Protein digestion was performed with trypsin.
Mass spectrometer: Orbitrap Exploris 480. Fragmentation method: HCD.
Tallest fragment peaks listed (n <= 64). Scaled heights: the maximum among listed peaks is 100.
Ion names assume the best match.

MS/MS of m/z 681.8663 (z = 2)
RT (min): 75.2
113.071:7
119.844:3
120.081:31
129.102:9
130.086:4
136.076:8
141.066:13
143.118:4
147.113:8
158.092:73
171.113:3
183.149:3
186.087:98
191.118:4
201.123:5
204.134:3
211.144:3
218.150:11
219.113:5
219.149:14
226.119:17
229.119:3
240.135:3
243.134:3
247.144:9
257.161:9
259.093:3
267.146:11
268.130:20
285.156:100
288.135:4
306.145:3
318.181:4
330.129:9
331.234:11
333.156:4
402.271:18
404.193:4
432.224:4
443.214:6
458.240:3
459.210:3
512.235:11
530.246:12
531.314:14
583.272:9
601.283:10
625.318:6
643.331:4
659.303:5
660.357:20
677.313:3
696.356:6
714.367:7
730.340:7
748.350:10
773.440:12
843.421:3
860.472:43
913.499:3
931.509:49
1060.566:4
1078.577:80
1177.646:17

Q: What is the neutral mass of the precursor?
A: It is 1361.718 Da, since (m/z − 1.00728) × 2 gives that value.

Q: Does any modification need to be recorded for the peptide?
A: No, none.

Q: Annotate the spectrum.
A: 147.113 = y1 +K, 218.150 = y2 +A, 331.234 = y3 +L, 402.271 = y4 +A, 531.314 = y5 +E, 660.357 = y6 +E, 773.440 = y7 +I, 860.472 = y8 +S, 931.509 = y9 +A, 1078.577 = y10 +F, 1177.646 = y11 +V, 186.087 = b2 +NA, 285.156 = b3 +V, 432.224 = b4 +F, 129.102 = y1-H2O, 130.086 = y1-NH3, 201.123 = y2-NH3, 643.331 = y6-NH3, 913.499 = y9-H2O, 1060.566 = y10-H2O, 267.146 = b3-H2O, 268.130 = b3-NH3, 158.092 = a2, 257.161 = a3, 143.118 = int AV-CO, 171.113 = int AV, 191.118 = int FA-CO, 219.113 = int FA, 219.149 = int VF-CO, 243.134 = int IE, 247.144 = int VF, 259.093 = int EE, 288.135 = int FAS-H2O, 306.145 = int FAS, 318.181 = int AVF, 330.129 = int EEA, 443.214 = int IEEA, 459.210 = int SIEE, 120.081 = imm F

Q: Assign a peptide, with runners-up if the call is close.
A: NAVFASIEEALAK
Assignment confidence: secure

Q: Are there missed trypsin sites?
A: It has none.

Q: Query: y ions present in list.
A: y1, y2, y3, y4, y5, y6, y7, y8, y9, y10 and y11.

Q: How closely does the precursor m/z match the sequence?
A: With a calculated m/z of 681.8668, the error comes to -0.8 ppm.

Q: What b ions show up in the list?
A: b2, b3 and b4.